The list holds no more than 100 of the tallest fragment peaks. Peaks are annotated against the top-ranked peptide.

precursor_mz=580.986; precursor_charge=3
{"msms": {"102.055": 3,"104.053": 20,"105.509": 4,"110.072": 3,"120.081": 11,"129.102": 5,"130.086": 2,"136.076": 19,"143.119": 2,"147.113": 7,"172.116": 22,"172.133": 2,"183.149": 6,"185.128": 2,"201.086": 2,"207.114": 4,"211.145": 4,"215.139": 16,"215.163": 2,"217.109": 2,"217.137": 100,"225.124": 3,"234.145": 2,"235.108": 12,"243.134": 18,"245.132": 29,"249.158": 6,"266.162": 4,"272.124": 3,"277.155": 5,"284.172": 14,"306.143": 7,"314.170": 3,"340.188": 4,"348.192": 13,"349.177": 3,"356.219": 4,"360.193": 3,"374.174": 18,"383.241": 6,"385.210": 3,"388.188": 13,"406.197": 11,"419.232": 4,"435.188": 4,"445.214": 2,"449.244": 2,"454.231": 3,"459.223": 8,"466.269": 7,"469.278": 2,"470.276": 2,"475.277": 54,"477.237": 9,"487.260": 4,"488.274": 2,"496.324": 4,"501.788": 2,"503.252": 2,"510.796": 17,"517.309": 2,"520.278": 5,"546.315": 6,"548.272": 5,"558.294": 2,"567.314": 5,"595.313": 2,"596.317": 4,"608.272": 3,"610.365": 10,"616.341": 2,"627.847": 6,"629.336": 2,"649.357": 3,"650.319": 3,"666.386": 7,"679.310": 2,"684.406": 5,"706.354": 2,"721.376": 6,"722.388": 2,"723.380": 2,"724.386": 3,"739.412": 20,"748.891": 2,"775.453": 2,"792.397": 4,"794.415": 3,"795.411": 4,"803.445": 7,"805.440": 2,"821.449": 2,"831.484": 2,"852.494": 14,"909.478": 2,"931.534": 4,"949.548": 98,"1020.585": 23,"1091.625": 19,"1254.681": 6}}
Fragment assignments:
  217.137 a2
  949.548 y8
  475.277 y8^2
  245.132 b2
  1020.585 y9
  104.053 immonium M
  739.412 y6
  136.076 immonium Y
  1091.625 y10
  243.134 int. IE
  374.174 b3
  510.796 y9^2
  215.139 int. IE-CO
  852.494 y7
  284.172 y2
  388.188 int. ELY-H2O
  348.192 int. LYA
  235.108 int. YA
  406.197 int. ELY
  610.365 y5
  477.237 int. ELYA
  666.386 int. PLENLV
  147.113 y1
  466.269 y8-H2O^2
  306.143 int. YAA
  383.241 y3
  1254.681 y11
  183.149 int. PL-CO
  627.847 y11^2
  546.315 y10^2
  249.158 int. LY-CO
  277.155 int. LY
  567.314 int. PLENL
  129.102 y1-H2O
  931.534 y8-H2O
  356.219 int. IEL
  792.397 b7
  207.114 int. YA-CO
  487.260 b4
  211.145 int. PL
  266.162 y2-H2O
  340.188 int. PLE
  496.324 y4
  419.232 int. LYAA
  110.072 immonium H
  454.231 int. PLEN
  650.319 b5
  225.124 int. IE-H2O
  102.055 immonium E
  130.086 y1-NH3
  501.788 y9-H2O^2
  722.388 y6-NH3
Sequences that fit:
* MIELYAAPLENLVHK [99%]
PTMs: none
Calculated monoisotopic mass: 1739.9280 Da
Intensity explained: 81%
From protein: Tryptophan 23-dioxygenase (Celly_1079, F0REV3)
Protein positions: 147-161
Protein's organism: Cellulophaga lytica
Order not fixed by the main ion series: M1-I2

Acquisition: Species in the dataset: Cellulophaga lytica and Pseudosulfitobacter pseudonitzschiae. Experimental condition: material: cells from agar colonies; medium: RMAR agar (1.2% agar). For digestion, trypsin was used. Instrument: Orbitrap Exploris 480 (fragmentation by HCD).